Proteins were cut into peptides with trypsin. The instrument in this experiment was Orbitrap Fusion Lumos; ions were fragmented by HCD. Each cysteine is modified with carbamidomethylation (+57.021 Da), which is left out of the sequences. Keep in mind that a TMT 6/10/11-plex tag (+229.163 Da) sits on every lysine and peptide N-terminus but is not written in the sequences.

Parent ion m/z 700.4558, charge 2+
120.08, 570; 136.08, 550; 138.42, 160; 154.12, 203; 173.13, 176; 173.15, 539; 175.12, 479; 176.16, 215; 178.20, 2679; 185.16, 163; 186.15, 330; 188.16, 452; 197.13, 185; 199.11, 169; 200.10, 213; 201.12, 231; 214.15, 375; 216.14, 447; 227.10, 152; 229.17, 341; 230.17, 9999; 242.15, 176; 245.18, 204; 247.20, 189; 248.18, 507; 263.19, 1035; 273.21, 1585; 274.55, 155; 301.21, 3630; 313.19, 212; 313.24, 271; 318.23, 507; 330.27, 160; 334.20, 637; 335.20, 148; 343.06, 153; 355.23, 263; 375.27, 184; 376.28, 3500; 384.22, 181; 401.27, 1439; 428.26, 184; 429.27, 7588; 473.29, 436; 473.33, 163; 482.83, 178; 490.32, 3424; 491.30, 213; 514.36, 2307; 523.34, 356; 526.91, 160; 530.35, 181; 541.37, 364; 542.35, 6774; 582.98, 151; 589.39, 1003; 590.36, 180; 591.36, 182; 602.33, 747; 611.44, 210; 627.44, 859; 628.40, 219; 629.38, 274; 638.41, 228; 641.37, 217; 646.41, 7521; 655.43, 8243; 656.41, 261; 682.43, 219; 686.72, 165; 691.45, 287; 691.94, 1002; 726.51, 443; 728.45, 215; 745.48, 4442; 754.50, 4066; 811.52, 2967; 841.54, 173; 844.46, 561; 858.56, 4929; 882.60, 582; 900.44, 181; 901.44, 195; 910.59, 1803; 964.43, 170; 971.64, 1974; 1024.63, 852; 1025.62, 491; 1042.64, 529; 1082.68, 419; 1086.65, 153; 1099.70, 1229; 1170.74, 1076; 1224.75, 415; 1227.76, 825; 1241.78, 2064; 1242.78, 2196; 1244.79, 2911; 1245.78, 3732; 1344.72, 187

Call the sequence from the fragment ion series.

The precursor ion at m/z 700.4558 carries charge 2+, so its neutral mass is 1398.897 Da.

Series: y; read from: C-terminus; start: water plus a proton (19.018):
y1 376.28: +357.26 = K(+229.16)
y2 490.32: +114.04 = N
y3 589.39: +99.07 = V
y4 646.41: +57.02 = G
y5 745.48: +99.07 = V
y6 858.56: +113.08 = L/I
y7 971.64: +113.08 = L/I
y8 1099.70: +128.06 = Q
Beyond the last y ion, up to the whole peptide (MH+): 300.20 = A with the terminal +229.16

b series (read from the N-terminus; start 1.007, a proton):
b1 301.21: +300.20 = A with the terminal +229.16
b2 429.27: +128.06 = Q
b3 542.35: +113.08 = L/I
b4 655.43: +113.08 = L/I
b5 754.50: +99.07 = V
b6 811.52: +57.02 = G
b7 910.59: +99.07 = V
b8 1024.63: +114.04 = N
Between the last b ion and the whole peptide (MH+ - H2O): 357.26 = K(+229.16)

Assigned peptide AQILVGVNK, theoretical mass 1398.896 Da. The ladders do not distinguish L from I.

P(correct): 0.99
Fragment matches: 214.15 int(QI-CO), 230.17 tag ion, 242.15 int(QI), 273.21 a1+, 301.21 b1+, 355.23 int(QIL), 376.28 y1+, 401.27 a2+, 429.27 b2+, 473.29 y2-NH3+, 490.32 y2+, 514.36 a3+, 542.35 b3+, 589.39 y3+, 627.44 a4+, 628.40 y4-H2O+, 629.38 y4-NH3+, 638.41 b4-NH3+, 646.41 y4+, 655.43 b4+, 691.45 p-H2O++, 691.94 p-NH3++, 726.51 a5+, 728.45 y5-NH3+, 745.48 y5+, 754.50 b5+, 811.52 b6+, 841.54 y6-NH3+, 858.56 y6+, 882.60 a7+, 910.59 b7+, 971.64 y7+, 1024.63 b8+, 1082.68 y8-NH3+, 1099.70 y8+